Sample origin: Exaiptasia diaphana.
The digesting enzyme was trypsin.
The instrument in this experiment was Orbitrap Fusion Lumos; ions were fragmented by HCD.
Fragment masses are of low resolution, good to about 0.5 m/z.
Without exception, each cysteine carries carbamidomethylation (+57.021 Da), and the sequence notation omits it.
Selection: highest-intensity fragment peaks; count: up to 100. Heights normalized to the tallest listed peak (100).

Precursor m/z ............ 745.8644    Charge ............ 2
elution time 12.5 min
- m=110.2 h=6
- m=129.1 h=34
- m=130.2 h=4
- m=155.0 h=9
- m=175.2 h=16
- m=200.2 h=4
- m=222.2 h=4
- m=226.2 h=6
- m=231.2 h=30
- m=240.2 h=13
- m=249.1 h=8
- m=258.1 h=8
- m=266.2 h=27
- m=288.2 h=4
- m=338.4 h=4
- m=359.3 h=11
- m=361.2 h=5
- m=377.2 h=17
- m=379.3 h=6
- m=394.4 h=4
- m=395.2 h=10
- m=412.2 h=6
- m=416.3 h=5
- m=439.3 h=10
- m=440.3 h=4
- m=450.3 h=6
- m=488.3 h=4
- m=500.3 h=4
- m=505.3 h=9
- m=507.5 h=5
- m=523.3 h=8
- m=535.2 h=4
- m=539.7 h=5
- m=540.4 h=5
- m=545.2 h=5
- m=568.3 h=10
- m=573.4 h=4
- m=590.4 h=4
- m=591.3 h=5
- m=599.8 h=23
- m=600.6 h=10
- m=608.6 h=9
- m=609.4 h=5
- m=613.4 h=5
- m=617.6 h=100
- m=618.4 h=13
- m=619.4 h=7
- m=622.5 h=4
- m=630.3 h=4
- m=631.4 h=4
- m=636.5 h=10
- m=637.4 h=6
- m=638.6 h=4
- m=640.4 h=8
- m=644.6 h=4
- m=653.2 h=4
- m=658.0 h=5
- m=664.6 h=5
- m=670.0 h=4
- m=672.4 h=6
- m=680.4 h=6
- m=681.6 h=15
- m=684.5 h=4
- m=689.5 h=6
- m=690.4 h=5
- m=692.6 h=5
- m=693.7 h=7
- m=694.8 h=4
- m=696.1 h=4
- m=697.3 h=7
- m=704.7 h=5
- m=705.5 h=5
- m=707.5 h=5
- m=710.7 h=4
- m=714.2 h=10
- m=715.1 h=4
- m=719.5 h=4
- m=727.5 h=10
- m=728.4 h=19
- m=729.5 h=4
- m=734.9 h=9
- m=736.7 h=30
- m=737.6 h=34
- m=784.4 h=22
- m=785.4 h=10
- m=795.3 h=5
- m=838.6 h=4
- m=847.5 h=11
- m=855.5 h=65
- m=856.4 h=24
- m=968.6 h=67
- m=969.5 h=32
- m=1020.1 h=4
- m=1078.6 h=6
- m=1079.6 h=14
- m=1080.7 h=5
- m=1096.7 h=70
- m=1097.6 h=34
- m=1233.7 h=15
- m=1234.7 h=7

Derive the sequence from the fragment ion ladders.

Converting the precursor at m/z 745.8644 (2+) to neutral mass gives 1489.714 Da.

y series | from C-terminus | start H2O + H+ (19.018):
y1 175.2: +156.2 = R
y2 338.4: +163.2 = Y
y3 439.3: +100.9 = T
y4 568.3: +129.0 = E
y6 784.4: +216.1 = a gap that could be D + T, or E + S
y7 855.5: +71.1 = A
y8 968.6: +113.1 = L/I
y9 1096.7: +128.1 = K/Q
y10 1233.7: +137.0 = H
Last y -> MH+ (whole peptide): 257.0 = a gap that could be A + W, or C(+57.02) + P, or E + K/Q, or R + T

b ions read from the N-terminal end; the starting point is a proton (1.007):
b2 258.1: +257.1 = a gap that could be A + W, or C(+57.02) + P, or E + K/Q, or R + T
b3 395.2: +137.1 = H
b4 523.3: +128.1 = K/Q
b5 636.5: +113.2 = L/I
b6 707.5: +71.0 = A

Sequence with mass gaps: [257.1]H(K/Q)LA[216.1]ETYR. Any L could be I.

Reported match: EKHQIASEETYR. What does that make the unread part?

Gap 257.1 -> EK (257.138)
Gap 216.1 -> SE (216.075)
The whole peptide comes to 1489.716 Da, against 1489.714 measured.

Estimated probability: 0.99
Assigned peaks: 110.2 imm(H) | 175.2 y1 | 240.2 b2-18 | 258.1 b2 | 338.4 y2 | 377.2 b3-18 | 395.2 b3 | 439.3 y3 | 440.3 y3+i | 505.3 b4-18 | 523.3 b4 | 568.3 y4 | 608.6 y10-18^2 or a5 | 617.6 y10^2 | 636.5 b5 | 680.4 y5-17 | 681.6 y11^2 | 689.5 b6-18 | 707.5 b6 | 736.7 precursor-18^2 | 784.4 y6 | 785.4 y6+i | 855.5 y7 | 856.4 y7+i | 968.6 y8 | 969.5 y8+i | 1078.6 y9-18 | 1079.6 y9-17 | 1080.7 y9-17+i | 1096.7 y9 | 1097.6 y9+i | 1233.7 y10 | 1234.7 y10+i